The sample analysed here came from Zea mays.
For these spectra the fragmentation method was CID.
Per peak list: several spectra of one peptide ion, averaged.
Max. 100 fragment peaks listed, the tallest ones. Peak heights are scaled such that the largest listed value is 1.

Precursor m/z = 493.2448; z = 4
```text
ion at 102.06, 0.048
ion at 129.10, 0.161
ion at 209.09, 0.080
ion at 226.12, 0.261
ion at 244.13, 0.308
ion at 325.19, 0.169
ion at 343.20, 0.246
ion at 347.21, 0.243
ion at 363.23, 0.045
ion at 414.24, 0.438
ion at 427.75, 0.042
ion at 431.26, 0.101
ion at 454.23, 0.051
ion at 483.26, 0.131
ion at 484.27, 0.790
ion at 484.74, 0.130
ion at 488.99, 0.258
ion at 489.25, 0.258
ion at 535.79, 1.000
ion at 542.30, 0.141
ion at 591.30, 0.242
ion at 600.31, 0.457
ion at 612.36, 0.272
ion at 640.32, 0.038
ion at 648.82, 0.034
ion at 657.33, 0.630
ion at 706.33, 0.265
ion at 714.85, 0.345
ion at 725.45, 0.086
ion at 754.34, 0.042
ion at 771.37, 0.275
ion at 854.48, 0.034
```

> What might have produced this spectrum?
DKVAQDNESEELKHTAR (very high)

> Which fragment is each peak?
102.06 imm. E | 226.12 b2-18 | 244.13 b2 | 325.19 b3-18 | 343.20 b3 | 347.21 y3 | 363.23 y6(2+) | 414.24 b4 | 427.75 y7(2+) | 483.26 y8-18(2+) | 484.27 y4 | 488.99 parent-17(4+) | 489.25 parent-17(4+) 13C | 535.79 y9(2+) | 542.30 b5 | 591.30 y10-18(2+) | 600.31 y10(2+) | 612.36 y5 | 648.82 y11-17(2+) | 657.33 b6 | 706.33 y12-17(2+) | 714.85 y12(2+) | 725.45 y6 | 754.34 b7-17 | 771.37 b7 | 854.48 y7

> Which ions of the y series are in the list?
y3, y4, y5, y6, y7, y9, y10 and y12.

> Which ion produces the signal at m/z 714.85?
m/z 714.85 is labelled y12(2+), which refers to the last 12 residues (DNESEELKHTAR), charge 2+.

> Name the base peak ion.
The annotation at m/z 535.79 is y9(2+), which stands for the last 9 residues (SEELKHTAR), charge 2+.

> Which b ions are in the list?
b2, b3, b4, b5, b6 and b7.